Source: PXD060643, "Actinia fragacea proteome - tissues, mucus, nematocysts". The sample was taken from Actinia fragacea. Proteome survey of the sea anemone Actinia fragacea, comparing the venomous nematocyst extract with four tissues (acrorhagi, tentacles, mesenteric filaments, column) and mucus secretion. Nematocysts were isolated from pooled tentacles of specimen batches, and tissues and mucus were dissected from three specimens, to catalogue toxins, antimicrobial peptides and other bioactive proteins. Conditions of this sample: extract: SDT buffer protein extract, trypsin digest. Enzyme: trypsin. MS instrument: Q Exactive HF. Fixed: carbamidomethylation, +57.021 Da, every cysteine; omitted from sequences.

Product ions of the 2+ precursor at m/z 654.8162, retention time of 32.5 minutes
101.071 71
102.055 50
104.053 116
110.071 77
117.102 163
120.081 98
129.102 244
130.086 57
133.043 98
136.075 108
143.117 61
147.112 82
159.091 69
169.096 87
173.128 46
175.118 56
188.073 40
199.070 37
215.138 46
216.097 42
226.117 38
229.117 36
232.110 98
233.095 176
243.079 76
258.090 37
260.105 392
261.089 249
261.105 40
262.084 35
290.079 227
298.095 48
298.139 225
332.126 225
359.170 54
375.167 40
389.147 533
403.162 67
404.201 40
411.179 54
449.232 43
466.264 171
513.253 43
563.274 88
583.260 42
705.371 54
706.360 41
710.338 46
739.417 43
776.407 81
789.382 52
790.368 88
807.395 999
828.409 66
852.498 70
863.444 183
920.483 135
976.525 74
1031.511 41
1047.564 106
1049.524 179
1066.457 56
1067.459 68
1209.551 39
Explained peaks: 147.112 (y1 +K) | 449.232 (y4 +STN) | 563.274 (y5 +N) | 710.338 (y6 +F) | 807.395 (y7 +P) | 404.201 (y7^2+) | 920.483 (y8 +I) | 1049.524 (y9 +E) | 1209.551 (y10 +C) | 260.105 (b2 +VC) | 389.147 (b3 +E) | 129.102 (y1-H2O) | 130.086 (y1-NH3) | 789.382 (y7-H2O) | 790.368 (y7-NH3) | 1031.511 (y9-H2O) | 232.110 (a2) | 216.097 (int. TN) | 262.084 (int. CE-CO) | 290.079 (int. CE) | 359.170 (int. PFN) | 403.162 (int. CEI) | 102.055 (imm E) | 120.081 (imm F) | 133.043 (imm C(cam))
Putative IDs:
1. VCEIPFNSTNK	almost certain, 99%
Modifications: only the fixed ones; Formula: C56H89N15O19S; Matched intensity: 54%; Bonds covered: 8 of 10; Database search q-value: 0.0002; Neutral mass: 1307.618 Da